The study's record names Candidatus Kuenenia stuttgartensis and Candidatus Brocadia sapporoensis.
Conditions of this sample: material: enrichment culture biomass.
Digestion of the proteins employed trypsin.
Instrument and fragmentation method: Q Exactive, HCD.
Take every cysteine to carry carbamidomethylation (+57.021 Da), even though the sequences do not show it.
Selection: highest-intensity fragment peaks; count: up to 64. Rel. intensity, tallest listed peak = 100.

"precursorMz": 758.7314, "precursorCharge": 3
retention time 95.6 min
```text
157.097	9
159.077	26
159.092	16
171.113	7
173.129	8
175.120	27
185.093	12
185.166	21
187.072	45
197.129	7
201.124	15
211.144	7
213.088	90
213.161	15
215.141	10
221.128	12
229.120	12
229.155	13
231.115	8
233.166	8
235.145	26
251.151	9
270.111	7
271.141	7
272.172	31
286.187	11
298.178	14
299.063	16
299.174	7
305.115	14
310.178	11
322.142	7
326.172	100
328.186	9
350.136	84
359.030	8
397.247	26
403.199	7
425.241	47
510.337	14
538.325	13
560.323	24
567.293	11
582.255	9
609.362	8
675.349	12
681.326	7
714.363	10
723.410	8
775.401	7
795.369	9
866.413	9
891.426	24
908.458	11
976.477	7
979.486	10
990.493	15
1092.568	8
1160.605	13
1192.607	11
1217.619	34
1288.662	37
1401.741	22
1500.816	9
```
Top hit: GEYVPDIVLAGGLVSEDHIYK (confident, 99%)
Molecular formula: C104H160N24O33
Monoisotopic mass: 2273.1580 Da
Precursor error: +6.3 ppm
Matched intensity: 48%
Bond coverage: 12 of 20
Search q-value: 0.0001
Organism: Kuenenia stuttgartiensis
Observed mass: 2273.172 Da
Order not shown by the fragments: G1-E2, V4-I7, G12-L13, S15-E16, H18-I19, Y20-K21
Fragment assignments:
- 159.08: a2
- 187.07: b2
- 299.17: internal-LAGG
- 310.18: y2
- 322.14: a3
- 326.17: internal-PDI
- 328.19: internal-DIV
- 350.14: b3
- 425.24: internal-VPDI
- 538.33: internal-PDIVL
- 560.32: y4
- 609.36: internal-PDIVLA
- 675.35: y5
- 891.43: y7
- 990.49: y8
- 1160.61: y10
- 1217.62: y11
- 1288.66: y12
- 1401.74: y13
- 1500.82: y14